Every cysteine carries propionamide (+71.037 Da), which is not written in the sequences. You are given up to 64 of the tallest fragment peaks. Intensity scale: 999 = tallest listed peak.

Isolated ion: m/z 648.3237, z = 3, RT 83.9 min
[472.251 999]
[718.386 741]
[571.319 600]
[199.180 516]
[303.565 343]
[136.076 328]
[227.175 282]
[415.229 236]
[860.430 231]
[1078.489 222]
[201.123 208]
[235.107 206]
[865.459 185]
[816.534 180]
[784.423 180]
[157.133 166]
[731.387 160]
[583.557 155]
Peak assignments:
m/z 415.229: y4+
m/z 472.251: y5+
m/z 571.319: y6+
m/z 718.386: y7+
m/z 865.459: y8+
m/z 227.175: b2+
m/z 860.430: b7+
m/z 199.180: a2+
Leading candidate: LLDFELEM(+15.99)AFFVGPGNK - 99%
Elemental formula: C91H135N19O26S; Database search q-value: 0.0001; Precursor neutral mass: 1941.949 Da; Order not fixed by the main ion series: D3-E7, M8-A9, P14-K17

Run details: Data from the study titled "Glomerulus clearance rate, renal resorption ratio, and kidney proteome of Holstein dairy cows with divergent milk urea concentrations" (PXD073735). The origin of the sample is Bos taurus. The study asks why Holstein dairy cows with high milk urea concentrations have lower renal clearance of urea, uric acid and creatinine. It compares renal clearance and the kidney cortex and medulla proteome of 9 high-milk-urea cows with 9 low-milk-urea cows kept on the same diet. Conditions of this sample: strain: German Holstein; material: kidney cortex and medulla; medium: total mixed ration, 15% crude protein. The proteins had been digested by trypsin. The mass spectrometer used for acquisition was Q Exactive HF.